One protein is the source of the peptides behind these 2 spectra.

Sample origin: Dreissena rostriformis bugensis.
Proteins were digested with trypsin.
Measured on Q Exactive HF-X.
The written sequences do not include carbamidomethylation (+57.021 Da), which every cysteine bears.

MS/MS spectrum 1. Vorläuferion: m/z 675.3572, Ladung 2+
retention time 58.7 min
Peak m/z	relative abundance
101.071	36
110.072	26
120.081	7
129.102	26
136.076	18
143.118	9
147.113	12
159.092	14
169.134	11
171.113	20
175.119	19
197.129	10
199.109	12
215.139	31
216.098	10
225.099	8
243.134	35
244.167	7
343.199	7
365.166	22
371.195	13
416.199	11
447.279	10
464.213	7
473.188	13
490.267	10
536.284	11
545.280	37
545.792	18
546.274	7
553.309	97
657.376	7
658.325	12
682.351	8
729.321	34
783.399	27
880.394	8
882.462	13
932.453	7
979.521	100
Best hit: LEQPVTEPPSPR
Reliability: very high
Peaks accounted for: 101.071 is Q immonium; 169.134 is PV-CO internal; 175.119 is y1; 197.129 is PV internal; 215.139 is a2; 243.134 is b2; 343.199 is a3; 371.195 is b3; 490.267 is y9 2+; 536.284 is y5-NH3; 553.309 is y5; 682.351 is y6; 783.399 is y7; 882.462 is y8; 979.521 is y9

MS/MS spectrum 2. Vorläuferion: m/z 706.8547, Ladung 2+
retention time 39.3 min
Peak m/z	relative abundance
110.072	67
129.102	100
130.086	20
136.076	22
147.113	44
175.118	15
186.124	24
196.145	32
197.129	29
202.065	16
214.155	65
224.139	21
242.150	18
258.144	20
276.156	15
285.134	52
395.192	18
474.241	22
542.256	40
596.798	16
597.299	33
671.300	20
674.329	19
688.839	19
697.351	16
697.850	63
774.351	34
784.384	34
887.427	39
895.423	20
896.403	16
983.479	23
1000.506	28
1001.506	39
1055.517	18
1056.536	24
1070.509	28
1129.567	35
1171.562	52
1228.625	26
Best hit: QLTSAQIEHEEK
Reliability: very high
Peaks accounted for: 110.072 is H immonium; 129.102 is y1-H2O; 130.086 is y1-NH3; 147.113 is y1; 214.155 is a2; 224.139 is b2-H2O; 242.150 is b2; 258.144 is y2-H2O; 276.156 is y2; 542.256 is y4; 671.300 is y5; 697.850 is p-H2O 2+; 784.384 is y6; 895.423 is y7-NH3; 983.479 is y8; 1070.509 is y9; 1171.562 is y10

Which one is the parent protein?
Coiled-coil domain-containing protein 6 (DPMN_030891, A0A9D4M189, Dreissena polymorpha).

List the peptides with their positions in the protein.
LEQPVTEPPSPR (208-219), QLTSAQIEHEEK (247-258).

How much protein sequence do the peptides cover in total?
24 of 418 residues, which is 6%.